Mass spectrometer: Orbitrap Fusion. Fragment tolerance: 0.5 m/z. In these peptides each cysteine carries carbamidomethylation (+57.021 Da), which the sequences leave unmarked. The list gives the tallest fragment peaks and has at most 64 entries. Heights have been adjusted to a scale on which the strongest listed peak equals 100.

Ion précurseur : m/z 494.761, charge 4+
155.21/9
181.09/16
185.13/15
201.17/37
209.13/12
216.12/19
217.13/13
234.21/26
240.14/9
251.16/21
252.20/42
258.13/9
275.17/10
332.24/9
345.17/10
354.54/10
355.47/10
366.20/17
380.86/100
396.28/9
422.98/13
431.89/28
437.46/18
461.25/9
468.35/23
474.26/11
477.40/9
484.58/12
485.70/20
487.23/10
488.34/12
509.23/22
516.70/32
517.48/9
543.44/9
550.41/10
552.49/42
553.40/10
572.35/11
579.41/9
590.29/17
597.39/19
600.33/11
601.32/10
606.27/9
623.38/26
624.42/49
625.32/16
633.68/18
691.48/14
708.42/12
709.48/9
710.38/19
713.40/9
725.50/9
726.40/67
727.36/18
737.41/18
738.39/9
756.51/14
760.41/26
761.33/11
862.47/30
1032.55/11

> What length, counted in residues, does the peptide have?
The peptide is 16 residues long.

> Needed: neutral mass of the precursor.
Subtract 1.00728 from the m/z and multiply the result by 4: 1975.015 Da.

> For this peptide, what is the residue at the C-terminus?
Lysine, symbol K.

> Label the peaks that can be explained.
155.21	y1
216.12	b2
431.89	y6^2+
437.46	b7^2+
468.35	y3
488.34	y7^2+
516.70	y8^2+
552.49	y9^2+
579.41	y4-H2O
597.39	y4
691.48	y11^2+
708.42	y5-H2O
710.38	b6
726.40	y5
727.36	y5 13C
862.47	y6
1032.55	y8

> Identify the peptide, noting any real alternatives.
1) SQNK[Label:13C(6)15N(2)]EDYAGLK[Label:13C(6)15N(2)]EEFR[Label:13C(6)15N(4)]K[Label:13C(6)15N(2)]: 0.99

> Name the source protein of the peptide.
Glutathione S-transferase omega-1 (GSTO1, P78417), residues 133 to 148.

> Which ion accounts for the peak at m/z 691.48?
The ion y11^2+ accounts for m/z 691.48: the last 11 residues (DYAGLKEEFRK), charge 2+.